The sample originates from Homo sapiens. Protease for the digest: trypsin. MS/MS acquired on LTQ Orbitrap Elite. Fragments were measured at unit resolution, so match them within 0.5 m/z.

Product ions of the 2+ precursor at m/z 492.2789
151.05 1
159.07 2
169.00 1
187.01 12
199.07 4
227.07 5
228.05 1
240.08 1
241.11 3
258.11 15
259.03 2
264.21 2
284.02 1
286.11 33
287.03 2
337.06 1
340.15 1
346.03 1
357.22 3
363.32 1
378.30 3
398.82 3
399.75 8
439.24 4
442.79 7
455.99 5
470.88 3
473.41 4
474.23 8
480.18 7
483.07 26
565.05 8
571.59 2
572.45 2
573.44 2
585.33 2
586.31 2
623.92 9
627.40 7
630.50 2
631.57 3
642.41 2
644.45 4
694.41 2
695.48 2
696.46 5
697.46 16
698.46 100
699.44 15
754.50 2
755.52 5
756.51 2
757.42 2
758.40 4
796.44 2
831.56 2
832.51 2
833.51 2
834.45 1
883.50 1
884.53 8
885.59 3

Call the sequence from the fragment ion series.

The precursor, m/z 492.2789 with charge state 2+, has neutral mass 982.543 Da.

y ions, from the C-terminus, starting at water plus a proton (19.018):
y2 264.21: +245.19 = a gap, perhaps M + N
y? 627.40: +363.19 = a gap, left open
y? 698.46: +71.06 = A
y? 884.53: +186.07 = W
Between the last y ion and the whole peptide (MH+): 99.02 = V

b ions: N-terminus first, starting mass one proton (1.007):
b2 286.11: +285.10 = a gap, perhaps E + R, or V + W
b3 357.22: +71.11 = A
b? 833.51: +476.29 = a gap, left open
From: last b ion; to: whole peptide (MH+ - H2O); difference: 132.03 = a gap, left open

Between the cleavages of b 833.51 and y 264.21, by the precursor mass: 113.16 = L/I

Partial sequence: VWA(363.19 Da)L(132.03 Da). Leu and Ile weigh the same, so both are written L.

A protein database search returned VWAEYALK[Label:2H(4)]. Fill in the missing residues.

- EYA: calculated 363.143, observed 363.19
- K[Label:2H(4)]: calculated 132.120, observed 132.03
Peptide mass: 982.543 Da (calculated).

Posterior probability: 0.98
Annotation:
* 159.07 = immonium W
* 258.11 = a2
* 264.21 = y2
* 286.11 = b2
* 357.22 = b3
* 442.79 = y7^2
* 483.07 = precursor-18^2
* 627.40 = y5
* 698.46 = y6
* 699.44 = y6 isotope
* 833.51 = b7
* 834.45 = b7 isotope
* 884.53 = y7
* 885.59 = y7 isotope